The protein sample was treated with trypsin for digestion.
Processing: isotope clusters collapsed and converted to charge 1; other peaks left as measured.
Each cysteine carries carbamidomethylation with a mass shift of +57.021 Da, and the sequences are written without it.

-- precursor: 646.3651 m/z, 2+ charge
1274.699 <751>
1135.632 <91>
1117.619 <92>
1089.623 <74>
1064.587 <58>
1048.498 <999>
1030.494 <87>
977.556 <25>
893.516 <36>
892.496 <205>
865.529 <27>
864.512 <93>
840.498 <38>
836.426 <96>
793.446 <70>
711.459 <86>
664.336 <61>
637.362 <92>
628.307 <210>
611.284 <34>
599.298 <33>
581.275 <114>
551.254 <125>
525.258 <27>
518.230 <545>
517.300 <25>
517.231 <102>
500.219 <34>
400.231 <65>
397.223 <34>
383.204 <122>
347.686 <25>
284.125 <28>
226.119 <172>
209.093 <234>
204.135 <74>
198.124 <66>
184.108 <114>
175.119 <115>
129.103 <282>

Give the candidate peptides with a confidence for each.
#1 RASHELVVPGAR: 99%

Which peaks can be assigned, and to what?
892.496 (b8), 226.119 (int(PGA)), 383.204 (y4-NH3), 175.119 (y1), 581.275 (b5), 864.512 (a8), 637.362 (precursor-H2O²⁺), 1117.619 (b11), 1135.632 (y11), 711.459 (y7), 1089.623 (a11), 793.446 (b7), 400.231 (y4), 1064.587 (y10), 840.498 (y8), 397.223 (b7²⁺), 347.686 (b6²⁺), 977.556 (y9)

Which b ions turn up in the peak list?
b5, b6, b7, b8 and b11.

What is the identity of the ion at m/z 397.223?
m/z 397.223 is labelled b7²⁺, which refers to the first 7 residues (RASHELV), charge 2+.